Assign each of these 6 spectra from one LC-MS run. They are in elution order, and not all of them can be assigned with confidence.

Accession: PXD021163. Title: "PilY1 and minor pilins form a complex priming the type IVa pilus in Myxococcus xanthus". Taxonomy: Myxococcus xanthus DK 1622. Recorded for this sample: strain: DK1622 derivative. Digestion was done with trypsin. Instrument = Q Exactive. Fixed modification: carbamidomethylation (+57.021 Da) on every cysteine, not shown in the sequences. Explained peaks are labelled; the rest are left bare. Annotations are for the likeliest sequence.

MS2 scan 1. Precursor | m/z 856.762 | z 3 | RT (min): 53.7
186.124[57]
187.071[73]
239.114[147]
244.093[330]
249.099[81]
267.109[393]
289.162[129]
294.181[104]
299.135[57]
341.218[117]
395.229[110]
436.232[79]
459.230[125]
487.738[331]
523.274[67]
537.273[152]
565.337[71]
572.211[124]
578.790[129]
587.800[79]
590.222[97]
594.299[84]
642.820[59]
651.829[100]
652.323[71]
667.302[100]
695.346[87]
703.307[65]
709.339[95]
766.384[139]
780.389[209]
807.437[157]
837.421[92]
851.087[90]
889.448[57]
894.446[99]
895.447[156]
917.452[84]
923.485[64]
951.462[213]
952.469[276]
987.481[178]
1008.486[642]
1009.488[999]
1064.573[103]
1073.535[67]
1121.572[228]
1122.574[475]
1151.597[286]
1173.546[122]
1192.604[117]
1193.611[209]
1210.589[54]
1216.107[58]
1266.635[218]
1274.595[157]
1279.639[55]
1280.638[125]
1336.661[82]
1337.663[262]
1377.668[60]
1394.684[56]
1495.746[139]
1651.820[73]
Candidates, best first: unassigned

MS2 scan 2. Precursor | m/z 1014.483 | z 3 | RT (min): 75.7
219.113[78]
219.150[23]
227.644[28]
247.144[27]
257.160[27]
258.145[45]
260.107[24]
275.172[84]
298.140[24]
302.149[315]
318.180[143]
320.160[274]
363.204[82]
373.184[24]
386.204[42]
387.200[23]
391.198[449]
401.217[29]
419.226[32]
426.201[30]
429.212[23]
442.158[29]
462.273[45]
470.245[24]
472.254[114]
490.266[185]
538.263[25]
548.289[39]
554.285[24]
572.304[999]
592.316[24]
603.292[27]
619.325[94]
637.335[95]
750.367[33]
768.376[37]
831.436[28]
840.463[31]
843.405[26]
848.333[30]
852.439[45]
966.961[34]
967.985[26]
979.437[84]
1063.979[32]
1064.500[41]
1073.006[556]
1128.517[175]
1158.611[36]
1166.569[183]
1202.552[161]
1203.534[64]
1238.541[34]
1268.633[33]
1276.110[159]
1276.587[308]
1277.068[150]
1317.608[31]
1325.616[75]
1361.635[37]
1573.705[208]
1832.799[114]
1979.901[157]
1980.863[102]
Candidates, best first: no reliable match

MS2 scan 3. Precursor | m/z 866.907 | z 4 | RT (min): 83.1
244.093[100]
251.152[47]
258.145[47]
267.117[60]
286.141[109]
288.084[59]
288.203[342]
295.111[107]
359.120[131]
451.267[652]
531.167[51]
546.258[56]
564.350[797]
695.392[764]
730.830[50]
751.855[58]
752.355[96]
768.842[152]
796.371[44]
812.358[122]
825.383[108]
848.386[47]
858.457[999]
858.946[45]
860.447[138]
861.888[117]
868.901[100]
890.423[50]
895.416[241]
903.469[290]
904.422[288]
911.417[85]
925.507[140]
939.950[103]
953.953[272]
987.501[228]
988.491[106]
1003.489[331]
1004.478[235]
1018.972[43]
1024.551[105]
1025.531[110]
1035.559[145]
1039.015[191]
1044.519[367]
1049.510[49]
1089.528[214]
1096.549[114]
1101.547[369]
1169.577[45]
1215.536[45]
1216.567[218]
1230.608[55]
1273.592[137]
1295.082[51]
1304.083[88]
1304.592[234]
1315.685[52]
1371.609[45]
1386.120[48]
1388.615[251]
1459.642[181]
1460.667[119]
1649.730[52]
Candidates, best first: no peptide assigned

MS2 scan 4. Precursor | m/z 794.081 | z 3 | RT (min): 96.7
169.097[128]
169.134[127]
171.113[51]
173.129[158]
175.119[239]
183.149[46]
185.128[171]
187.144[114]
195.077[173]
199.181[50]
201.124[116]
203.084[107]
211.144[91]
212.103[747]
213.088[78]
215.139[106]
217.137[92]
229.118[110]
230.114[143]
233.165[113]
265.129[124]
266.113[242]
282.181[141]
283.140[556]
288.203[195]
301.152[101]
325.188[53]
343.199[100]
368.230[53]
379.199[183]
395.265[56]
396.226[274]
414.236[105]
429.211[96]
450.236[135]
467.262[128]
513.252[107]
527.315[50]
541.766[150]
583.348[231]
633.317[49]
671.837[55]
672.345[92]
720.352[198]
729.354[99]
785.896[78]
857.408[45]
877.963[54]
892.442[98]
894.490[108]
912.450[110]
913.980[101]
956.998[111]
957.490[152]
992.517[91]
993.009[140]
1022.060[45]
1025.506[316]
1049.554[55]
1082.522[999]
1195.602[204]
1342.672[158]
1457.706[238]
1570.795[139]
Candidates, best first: unidentified

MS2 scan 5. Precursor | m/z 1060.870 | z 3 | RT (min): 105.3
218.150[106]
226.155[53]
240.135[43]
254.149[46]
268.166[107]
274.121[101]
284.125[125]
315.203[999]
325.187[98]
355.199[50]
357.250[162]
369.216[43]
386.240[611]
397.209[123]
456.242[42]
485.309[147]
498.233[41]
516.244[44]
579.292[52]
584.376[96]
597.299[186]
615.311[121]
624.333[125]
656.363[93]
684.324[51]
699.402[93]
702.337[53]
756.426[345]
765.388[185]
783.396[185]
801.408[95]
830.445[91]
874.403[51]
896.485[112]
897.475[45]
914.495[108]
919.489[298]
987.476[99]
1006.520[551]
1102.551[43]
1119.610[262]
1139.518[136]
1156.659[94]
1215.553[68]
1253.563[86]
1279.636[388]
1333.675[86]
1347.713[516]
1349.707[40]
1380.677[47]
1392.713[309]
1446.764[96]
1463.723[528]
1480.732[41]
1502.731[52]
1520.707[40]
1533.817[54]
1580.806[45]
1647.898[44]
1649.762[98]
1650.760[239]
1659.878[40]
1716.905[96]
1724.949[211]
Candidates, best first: unassigned
Several fragments fit a peptide of similar m/z: AAQGTSVSVIADDFTGPVALCISYGDVVAPAK, charge 3, m/z 1060.54; its peaks: y2 218.15, y3 315.20, y4 386.24, y5 485.31, b6 516.24, y6 584.38, b7 615.31, y7 699.40, b8 702.34, y8 756.43, b9 801.41, b10 914.50, y9 919.49, y10 1006.52, y11 1119.61, y12 1279.64, y13 1392.71, y16 1659.88, y17 1716.91

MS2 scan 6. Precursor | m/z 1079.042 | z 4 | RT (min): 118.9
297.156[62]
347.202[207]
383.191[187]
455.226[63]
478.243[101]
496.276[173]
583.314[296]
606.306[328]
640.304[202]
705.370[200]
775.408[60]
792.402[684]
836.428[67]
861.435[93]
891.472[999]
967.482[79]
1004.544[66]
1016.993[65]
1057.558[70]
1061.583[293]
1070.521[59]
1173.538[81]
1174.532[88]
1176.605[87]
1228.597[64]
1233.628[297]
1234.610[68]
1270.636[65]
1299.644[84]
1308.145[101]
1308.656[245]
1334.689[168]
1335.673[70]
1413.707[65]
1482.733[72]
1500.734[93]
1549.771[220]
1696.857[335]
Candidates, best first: no peptide assigned